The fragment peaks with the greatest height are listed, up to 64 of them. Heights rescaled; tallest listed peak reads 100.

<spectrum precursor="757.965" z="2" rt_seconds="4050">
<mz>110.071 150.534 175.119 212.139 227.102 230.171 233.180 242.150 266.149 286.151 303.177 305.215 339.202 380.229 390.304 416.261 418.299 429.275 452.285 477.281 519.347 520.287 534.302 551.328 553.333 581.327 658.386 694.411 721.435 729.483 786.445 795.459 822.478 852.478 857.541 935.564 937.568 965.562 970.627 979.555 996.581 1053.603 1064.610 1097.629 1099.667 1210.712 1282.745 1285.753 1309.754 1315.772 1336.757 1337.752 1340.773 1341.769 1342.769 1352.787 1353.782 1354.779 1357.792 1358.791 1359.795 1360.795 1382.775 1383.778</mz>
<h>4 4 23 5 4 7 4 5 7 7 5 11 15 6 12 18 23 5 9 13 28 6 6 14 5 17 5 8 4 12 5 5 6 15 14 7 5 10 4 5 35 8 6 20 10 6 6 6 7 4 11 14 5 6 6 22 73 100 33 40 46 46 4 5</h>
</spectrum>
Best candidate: [TMTpro]-LTPLQLEIQR
How sure: secure, 99%
Modifications: a TMTpro tag on the N-terminus | Formula: C62[13C]7H120N16[15N]2O19 | Calculated monoisotopic mass: 1513.9153 Da | Explained intensity: 32% | Bond coverage: 8 of 9 | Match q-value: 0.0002 | From protein: Cell cycle and apoptosis regulator protein 2 (CCAR2, Q8N163) | Position in protein: 896-905 | Measured neutral mass: 1513.915 Da | Order taken from the database: P3-L4
Interpreted peaks:
m/z 175.119: y1
m/z 286.151: y2-NH3
m/z 303.177: y2
m/z 305.215: whole tag
m/z 339.202: internal-PLQ
m/z 390.304: a1
m/z 416.261: y3
m/z 418.299: b1
m/z 452.285: internal-PLQL
m/z 519.347: b2
m/z 581.327: internal-PLQLE
m/z 658.386: y5
m/z 694.411: internal-PLQLEI
m/z 729.483: b4
m/z 786.445: y6
m/z 857.541: b5
m/z 970.627: b6
m/z 979.555: y8-NH3
m/z 996.581: y8
m/z 1097.629: y9
m/z 1099.667: b7

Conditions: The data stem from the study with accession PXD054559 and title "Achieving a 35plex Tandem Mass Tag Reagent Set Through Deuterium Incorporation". The sample originates from Homo sapiens. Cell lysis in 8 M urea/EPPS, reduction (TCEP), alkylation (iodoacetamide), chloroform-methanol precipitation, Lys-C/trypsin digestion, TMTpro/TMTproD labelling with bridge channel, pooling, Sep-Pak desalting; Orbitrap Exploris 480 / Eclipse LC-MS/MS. The sample was digested using trypsin. Fragmented using HCD.